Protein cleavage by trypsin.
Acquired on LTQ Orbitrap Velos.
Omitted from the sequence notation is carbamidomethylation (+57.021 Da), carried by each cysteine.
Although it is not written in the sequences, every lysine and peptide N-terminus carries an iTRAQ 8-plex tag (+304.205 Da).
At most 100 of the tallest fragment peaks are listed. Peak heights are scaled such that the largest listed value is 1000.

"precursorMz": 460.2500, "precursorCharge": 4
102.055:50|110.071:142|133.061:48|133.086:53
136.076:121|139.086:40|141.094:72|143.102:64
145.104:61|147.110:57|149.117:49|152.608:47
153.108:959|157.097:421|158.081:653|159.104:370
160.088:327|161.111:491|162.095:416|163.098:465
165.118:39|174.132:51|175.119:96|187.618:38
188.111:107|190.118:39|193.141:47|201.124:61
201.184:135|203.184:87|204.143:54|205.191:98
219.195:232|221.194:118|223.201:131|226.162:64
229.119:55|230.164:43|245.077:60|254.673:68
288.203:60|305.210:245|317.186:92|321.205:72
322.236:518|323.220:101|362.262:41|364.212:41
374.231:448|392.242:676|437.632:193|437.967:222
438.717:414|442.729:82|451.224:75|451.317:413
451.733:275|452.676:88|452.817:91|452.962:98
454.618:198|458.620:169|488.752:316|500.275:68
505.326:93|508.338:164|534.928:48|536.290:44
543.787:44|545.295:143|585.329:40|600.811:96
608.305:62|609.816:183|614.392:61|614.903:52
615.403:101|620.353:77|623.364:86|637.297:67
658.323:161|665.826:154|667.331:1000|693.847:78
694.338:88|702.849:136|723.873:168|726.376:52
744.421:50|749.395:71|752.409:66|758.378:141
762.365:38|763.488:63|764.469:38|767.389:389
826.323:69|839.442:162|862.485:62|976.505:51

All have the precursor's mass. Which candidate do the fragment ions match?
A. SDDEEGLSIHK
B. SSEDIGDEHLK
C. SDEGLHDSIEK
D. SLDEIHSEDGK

Select D (SLDEIHSEDGK). A count of matched b and y ions gives 5 for A, 5 for B, 5 for C and 23 for D.

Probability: 99%
Peak identities:
451.317 y1
226.162 y1^2+
508.338 y2
254.673 y2^2+
623.364 y3
752.409 y4
839.442 y5
976.505 y6
488.752 y6^2+
545.295 y7^2+
609.816 y8^2+
667.331 y9^2+
723.873 y10^2+
392.242 b1
505.326 b2
620.353 b3
749.395 b4
862.485 b5
500.275 b6^2+
543.787 b7^2+
608.305 b8^2+
665.826 b9^2+
694.338 b10^2+
536.290 y7-18^2+
600.811 y8-18^2+
658.323 y9-18^2+
102.055 immonium E
110.071 immonium H
305.210 whole tag